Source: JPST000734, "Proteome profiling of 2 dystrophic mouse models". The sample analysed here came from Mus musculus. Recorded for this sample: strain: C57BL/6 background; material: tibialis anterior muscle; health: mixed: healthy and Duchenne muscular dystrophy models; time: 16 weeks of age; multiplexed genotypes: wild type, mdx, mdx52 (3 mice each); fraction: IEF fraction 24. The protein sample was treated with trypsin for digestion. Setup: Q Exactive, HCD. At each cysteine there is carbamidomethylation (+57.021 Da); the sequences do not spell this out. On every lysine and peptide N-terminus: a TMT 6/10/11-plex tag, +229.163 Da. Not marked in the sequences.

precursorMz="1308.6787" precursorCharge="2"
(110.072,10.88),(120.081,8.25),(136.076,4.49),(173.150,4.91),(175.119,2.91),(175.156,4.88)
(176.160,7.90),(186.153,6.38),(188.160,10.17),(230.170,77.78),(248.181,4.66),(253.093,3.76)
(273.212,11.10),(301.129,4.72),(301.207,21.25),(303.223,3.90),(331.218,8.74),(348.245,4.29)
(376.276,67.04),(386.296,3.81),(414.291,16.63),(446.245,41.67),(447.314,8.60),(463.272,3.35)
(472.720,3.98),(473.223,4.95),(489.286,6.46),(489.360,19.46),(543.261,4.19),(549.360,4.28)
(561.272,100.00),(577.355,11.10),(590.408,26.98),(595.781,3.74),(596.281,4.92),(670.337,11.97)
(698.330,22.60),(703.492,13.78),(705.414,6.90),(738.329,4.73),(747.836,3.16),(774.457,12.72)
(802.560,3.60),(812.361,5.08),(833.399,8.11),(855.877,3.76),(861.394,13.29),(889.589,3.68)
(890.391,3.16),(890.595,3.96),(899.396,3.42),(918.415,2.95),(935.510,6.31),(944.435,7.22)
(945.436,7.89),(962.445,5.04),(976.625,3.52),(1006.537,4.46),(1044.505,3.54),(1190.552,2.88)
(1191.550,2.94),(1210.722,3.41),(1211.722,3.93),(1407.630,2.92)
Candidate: TDDHYTVETDSFSSVLTIK
ID confidence: 0.99
Other candidates: none close
Mods: only the fixed ones
Intensity explained: 71%
Backbone bonds with an ion: 15 of 18
From protein: Titin (Ttn, A2ASS6)
Precursor neutral mass: 2615.343 Da
Labelled peaks:
(110.072,10.88) (immonium H),(120.081,8.25) (immonium F),(136.076,4.49) (immonium Y),(173.150,4.91) (n/a),(175.119,2.91) (n/a),(175.156,4.88) (n/a)
(176.160,7.90) (n/a),(186.153,6.38) (n/a),(188.160,10.17) (n/a),(230.170,77.78) (intact tag),(248.181,4.66) (n/a),(253.093,3.76) (int DH)
(273.212,11.10) (n/a),(301.129,4.72) (int HY),(301.207,21.25) (n/a),(303.223,3.90) (a1+),(331.218,8.74) (b1+),(348.245,4.29) (n/a)
(376.276,67.04) (y1+),(386.296,3.81) (n/a),(414.291,16.63) (n/a),(446.245,41.67) (b2+),(447.314,8.60) (n/a),(463.272,3.35) (n/a)
(472.720,3.98) (n/a),(473.223,4.95) (n/a),(489.286,6.46) (n/a),(489.360,19.46) (y2+),(543.261,4.19) (b3-H2O+),(549.360,4.28) (n/a)
(561.272,100.00) (b3+),(577.355,11.10) (n/a),(590.408,26.98) (y3+),(595.781,3.74) (n/a),(596.281,4.92) (n/a),(670.337,11.97) (a4+)
(698.330,22.60) (b4+),(703.492,13.78) (y4+),(705.414,6.90) (n/a),(738.329,4.73) (b11-H2O++),(747.836,3.16) (n/a),(774.457,12.72) (n/a)
(802.560,3.60) (y5+),(812.361,5.08) (n/a),(833.399,8.11) (a5+),(855.877,3.76) (n/a),(861.394,13.29) (b5+),(889.589,3.68) (y6+)
(890.391,3.16) (n/a),(890.595,3.96) (y6+ 13C),(899.396,3.42) (n/a),(918.415,2.95) (n/a),(935.510,6.31) (n/a),(944.435,7.22) (b6-H2O+)
(945.436,7.89) (b6-H2O+ 13C),(962.445,5.04) (b6+),(976.625,3.52) (y7+),(1006.537,4.46) (n/a),(1044.505,3.54) (n/a),(1190.552,2.88) (b8+)
(1191.550,2.94) (b8+ 13C),(1210.722,3.41) (y9+),(1211.722,3.93) (y9+ 13C),(1407.630,2.92) (n/a)